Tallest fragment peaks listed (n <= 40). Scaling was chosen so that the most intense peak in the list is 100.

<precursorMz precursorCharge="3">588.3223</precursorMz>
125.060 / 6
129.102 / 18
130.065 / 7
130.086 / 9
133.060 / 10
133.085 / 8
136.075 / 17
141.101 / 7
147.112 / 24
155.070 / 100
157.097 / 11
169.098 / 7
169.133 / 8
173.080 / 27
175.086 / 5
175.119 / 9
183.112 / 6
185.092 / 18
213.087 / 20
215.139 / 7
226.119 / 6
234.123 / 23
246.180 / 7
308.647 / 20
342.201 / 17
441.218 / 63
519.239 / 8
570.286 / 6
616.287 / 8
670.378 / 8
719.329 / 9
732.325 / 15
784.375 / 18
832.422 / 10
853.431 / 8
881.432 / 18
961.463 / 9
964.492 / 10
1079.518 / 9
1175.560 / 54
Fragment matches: 175.119 y1; 215.139 b2; 308.647 y5 2+; 441.218 y8 2+; 519.239 y4; 616.287 y5; 670.378 b6; 784.375 y7; 881.432 y8
Assignment: TLELNVLVPPAPPSC[Carbamidomethyl]R (prob. 90%)
PTMs: carbamidomethylation on C15
Calculated monoisotopic mass: 1761.9447 Da
Error: +0.2 ppm
Share of listed intensity explained: 25%
Bonds covered: 7 of 15
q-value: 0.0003
Order taken from the database: T1-L2, E3-V6, L7-V8, P10-A11, P13-C15

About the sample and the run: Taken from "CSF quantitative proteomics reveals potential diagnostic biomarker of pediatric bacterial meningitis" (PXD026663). Sample: Homo sapiens. Recorded for this sample: material: cerebrospinal fluid. The protease here was trypsin. MS used: Q Exactive. Peaks come from MaxQuant's processed lists, in which most multiply charged fragments are given as 1+.